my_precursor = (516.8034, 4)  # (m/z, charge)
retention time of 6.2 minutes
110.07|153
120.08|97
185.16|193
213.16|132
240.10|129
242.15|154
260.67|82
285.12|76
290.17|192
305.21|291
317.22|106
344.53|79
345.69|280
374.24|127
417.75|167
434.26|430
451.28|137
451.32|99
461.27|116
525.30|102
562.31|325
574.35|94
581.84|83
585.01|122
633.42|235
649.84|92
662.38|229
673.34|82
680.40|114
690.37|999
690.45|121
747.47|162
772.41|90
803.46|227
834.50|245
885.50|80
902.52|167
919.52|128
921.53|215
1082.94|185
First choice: [TMTpro]-EQQIVIQSSGGLS[Dehydrated]K[TMTpro] - 0.90
Modifications: a TMTpro tag on the N-terminus, dehydration on S13 and a TMTpro tag on K14
Molecular formula: C78[13C]14H156N20[15N]4O28
Calculated mass: 2063.1872 Da
Mass error: -1.3 ppm
Share of listed intensity explained: 72%
Backbone bonds with an ion: 13 of 13
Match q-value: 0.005
Source protein: Stress-70 protein, mitochondrial (HSPA9, P38646)
Observed mass: 2063.184 Da
Assignments: 690.37 -> b3, 434.26 -> b1, 562.31 -> b2, 305.21 -> whole tag, 834.50 -> y6, 633.42 -> y3, 662.38 -> a3, 803.46 -> b4, 921.53 -> y7, 185.16 -> internal IV-CO, 902.52 -> b5, 417.75 -> y6++, 747.47 -> y5, 242.15 -> internal QI, 213.16 -> internal IV, 374.24 -> y5++, 690.45 -> y4, 461.27 -> y7++, 317.22 -> y3++, 525.30 -> y8++, 451.32 -> y1, 581.84 -> y9++, 673.34 -> b3-NH3, 260.67 -> y2++, 885.50 -> b5-NH3

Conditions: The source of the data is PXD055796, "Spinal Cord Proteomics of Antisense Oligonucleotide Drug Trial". Source organism: Homo sapiens. Conditions of this sample: run type: fraction series; material: spinal cord tissue; extract: high-pH reversed-phase peptide fraction; fraction: 87. Digestion: trypsin. MS instrument: Orbitrap Astral | fragmentation: HCD.